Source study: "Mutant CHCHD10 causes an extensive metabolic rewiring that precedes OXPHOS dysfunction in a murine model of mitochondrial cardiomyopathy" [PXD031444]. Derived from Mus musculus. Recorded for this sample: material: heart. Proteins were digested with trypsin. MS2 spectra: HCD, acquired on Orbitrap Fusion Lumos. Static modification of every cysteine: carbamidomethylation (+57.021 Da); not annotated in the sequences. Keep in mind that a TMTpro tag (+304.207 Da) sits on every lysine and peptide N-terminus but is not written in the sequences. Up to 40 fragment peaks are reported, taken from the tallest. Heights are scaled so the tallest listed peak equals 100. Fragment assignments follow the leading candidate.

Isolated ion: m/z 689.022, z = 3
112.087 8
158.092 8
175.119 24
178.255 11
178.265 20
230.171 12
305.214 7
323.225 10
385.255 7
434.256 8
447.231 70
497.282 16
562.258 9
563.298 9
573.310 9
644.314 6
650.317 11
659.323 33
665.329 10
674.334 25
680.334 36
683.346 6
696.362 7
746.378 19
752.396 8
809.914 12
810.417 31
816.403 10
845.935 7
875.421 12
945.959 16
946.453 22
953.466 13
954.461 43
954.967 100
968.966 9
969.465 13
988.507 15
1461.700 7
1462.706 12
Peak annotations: {"Imm-R-NH3": 112.087, "y1-NH3": 158.092, "y1": 175.119, "tag ion": 305.214, "b1": 434.256, "y4": 447.231, "y5": 562.258, "b2": 563.298, "b3-NH3": 674.334, "prec-NH3(3+)": 683.346, "y7": 746.378, "b10(2+)": 752.396, "b11(2+)": 809.914, "y14(2+)": 816.403, "y8": 875.421, "y9": 988.507}
Best candidate: EEQTERLEALDANSR (confidence 0.99)
Modifications: only the fixed ones | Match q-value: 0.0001 | Organism: Mus musculus | Order not shown by the fragments: Q3-R6, A9-L10, A12-S14